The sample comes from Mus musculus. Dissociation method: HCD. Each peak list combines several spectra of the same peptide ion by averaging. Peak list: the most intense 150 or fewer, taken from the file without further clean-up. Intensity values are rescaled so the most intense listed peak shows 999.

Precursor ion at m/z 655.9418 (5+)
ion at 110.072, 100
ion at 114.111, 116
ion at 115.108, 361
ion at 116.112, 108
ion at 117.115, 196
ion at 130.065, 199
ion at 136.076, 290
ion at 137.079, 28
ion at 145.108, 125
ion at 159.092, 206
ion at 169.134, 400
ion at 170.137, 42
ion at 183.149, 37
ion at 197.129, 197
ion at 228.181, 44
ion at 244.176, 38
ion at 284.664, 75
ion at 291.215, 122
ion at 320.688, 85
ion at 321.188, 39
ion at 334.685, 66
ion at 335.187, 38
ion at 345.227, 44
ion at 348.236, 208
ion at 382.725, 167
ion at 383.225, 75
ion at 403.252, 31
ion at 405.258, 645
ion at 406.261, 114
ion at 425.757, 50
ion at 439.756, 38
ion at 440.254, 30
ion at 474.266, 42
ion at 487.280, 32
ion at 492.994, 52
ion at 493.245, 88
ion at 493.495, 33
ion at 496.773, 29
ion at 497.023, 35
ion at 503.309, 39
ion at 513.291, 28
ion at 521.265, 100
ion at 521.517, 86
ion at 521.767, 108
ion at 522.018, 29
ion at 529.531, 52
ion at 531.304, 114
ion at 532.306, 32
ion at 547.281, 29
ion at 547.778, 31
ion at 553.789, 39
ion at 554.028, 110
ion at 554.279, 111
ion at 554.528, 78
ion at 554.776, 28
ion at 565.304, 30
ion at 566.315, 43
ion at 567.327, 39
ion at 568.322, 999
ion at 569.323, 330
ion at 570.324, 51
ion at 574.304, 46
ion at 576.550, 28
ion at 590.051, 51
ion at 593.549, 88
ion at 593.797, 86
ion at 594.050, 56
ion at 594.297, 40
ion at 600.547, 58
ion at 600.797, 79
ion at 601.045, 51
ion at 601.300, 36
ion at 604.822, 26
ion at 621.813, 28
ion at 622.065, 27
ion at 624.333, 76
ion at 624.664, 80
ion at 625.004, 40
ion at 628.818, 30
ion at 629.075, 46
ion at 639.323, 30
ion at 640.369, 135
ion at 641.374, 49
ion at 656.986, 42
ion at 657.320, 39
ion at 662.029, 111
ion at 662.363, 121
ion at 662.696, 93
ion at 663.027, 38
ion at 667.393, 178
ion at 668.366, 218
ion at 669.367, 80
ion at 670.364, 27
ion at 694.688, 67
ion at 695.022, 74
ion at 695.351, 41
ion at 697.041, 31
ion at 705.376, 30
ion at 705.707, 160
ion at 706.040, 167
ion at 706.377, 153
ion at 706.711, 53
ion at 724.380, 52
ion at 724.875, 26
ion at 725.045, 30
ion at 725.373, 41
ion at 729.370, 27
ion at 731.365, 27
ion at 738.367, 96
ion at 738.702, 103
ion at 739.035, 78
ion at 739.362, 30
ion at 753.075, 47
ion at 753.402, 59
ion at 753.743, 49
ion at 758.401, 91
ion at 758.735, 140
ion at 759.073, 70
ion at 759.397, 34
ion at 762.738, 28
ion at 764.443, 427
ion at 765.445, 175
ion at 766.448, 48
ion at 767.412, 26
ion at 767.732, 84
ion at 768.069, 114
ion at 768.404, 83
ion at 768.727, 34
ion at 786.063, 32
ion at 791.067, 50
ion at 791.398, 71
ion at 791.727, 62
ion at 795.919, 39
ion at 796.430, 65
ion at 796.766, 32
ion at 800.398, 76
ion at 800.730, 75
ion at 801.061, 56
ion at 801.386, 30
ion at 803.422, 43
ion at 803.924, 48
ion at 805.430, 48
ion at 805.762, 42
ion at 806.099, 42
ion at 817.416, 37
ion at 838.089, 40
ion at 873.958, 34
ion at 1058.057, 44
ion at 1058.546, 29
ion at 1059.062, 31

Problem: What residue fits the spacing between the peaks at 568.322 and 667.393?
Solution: The interval measures 99.071 and matches valine (V), residue mass 99.068.

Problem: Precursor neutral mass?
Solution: It is 3274.673 Da, since (m/z − 1.00728) × 5 gives that value.

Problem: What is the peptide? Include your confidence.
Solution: (itraq4)-VTWHPLS(ph)AEEGQHK(itraq4)LMWIPVYGGK(itraq4)
Certainty: confident
Alternative assignments: none close

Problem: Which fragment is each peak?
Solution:
110.072 → imm. H
114.111 → reporter
115.108 → reporter
116.112 → reporter
117.115 → reporter
136.076 → imm. Y
137.079 → imm. Y 13C
145.108 → cleaved tag
159.092 → imm. W
169.134 → internal PV-CO
170.137 → internal PV-CO 13C
197.129 → internal PV
244.176 → b(1)
284.664 → y(4)(2+)
291.215 → y(1)
334.685 → b(4)(2+)
335.187 → b(4)(2+) 13C
345.227 → b(2)
348.236 → y(2)
382.725 → y(6)(2+)
383.225 → y(6)(2+) 13C
405.258 → y(3)
406.261 → y(3) 13C
439.756 → b(6)(2+)
440.254 → b(6)(2+) 13C
474.266 → b(7)-H3PO4(2+)
503.309 → a(3)
513.291 → b(3)-H2O
531.304 → b(3)
532.306 → b(3) 13C
568.322 → y(4)
569.323 → y(4) 13C
570.324 → y(4) 13C2
574.304 → b(9)-H3PO4(2+)
640.369 → a(4)
641.374 → a(4) 13C
667.393 → y(5)
668.366 → b(4)
669.367 → b(4) 13C
670.364 → b(4) 13C2
694.688 → b(15)(3+)
695.022 → b(15)(3+) 13C
695.351 → b(15)(3+) 13C2
731.365 → b(12)-H3PO4(2+)
738.367 → b(16)(3+)
738.702 → b(16)(3+) 13C
739.035 → b(16)(3+) 13C2
739.362 → b(16)(3+) 13C3
764.443 → y(6)
765.445 → y(6) 13C
766.448 → y(6) 13C2
800.398 → b(17)(3+)
800.730 → b(17)(3+) 13C
801.061 → b(17)(3+) 13C2
801.386 → b(17)(3+) 13C3
838.089 → b(18)(3+)
1058.057 → b(16)-H3PO4(2+)
1058.546 → b(16)-H3PO4(2+) 13C
1059.062 → b(16)-H3PO4(2+) 13C2

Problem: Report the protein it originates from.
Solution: Collagen alpha-1(XIV) chain (Col14a1, Q80X19), residues 643 to 666.

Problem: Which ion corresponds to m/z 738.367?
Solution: The ion b(16)(3+) accounts for m/z 738.367: the first 16 residues (VTWHPLSAEEGQHKLM), charge 3+.

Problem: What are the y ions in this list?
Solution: y1, y2, y3, y4, y5 and y6.